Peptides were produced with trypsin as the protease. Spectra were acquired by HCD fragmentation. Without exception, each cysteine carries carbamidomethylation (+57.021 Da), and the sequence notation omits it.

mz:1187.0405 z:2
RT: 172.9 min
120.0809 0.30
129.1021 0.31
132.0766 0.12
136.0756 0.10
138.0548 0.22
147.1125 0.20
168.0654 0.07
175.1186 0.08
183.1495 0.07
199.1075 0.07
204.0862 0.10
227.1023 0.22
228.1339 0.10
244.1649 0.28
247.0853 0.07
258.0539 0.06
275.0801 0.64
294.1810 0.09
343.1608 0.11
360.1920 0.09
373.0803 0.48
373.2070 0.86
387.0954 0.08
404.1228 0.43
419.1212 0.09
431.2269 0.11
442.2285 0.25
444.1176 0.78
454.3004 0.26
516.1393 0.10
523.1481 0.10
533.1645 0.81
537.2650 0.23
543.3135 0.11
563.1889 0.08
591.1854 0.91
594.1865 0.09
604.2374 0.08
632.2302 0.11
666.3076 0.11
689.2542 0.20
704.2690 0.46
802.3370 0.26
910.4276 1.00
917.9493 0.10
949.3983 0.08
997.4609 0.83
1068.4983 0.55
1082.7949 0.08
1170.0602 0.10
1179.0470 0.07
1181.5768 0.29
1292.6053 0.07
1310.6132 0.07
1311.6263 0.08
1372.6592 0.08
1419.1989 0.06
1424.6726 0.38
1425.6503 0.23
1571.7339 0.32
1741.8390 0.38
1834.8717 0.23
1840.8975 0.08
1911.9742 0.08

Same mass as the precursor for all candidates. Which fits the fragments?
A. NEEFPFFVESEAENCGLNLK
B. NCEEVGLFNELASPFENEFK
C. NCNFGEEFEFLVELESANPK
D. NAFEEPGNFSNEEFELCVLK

B. A count of matched b and y ions gives 1 for A, 20 for B, 3 for C and 1 for D.

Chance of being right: 0.99
Fragment ions: 910.4276 is y7 | 997.4609 is y8 | 533.1645 is b4 | 275.0801 is b2 | 1068.4983 is y9 | 404.1228 is b3 | 1424.6726 is y12 | 1741.8390 is y15 | 1571.7339 is y13 | 129.1021 is y1-H2O | 120.0809 is Imm-F | 1181.5768 is y10 | 802.3370 is b7 | 537.2650 is y4 | 689.2542 is b6 | 147.1125 is y1 | 632.2302 is b5 | 666.3076 is y5 | 516.1393 is b4-NH3 | 294.1810 is y2 | 419.1212 is CEE internal | 604.2374 is a5 | 1840.8975 is y16 | 949.3983 is b8 | 387.0954 is b3-NH3 | 1311.6263 is y11 isotope | 1310.6132 is y11 | 1292.6053 is y11-H2O | 247.0853 is a2 | 258.0539 is b2-NH3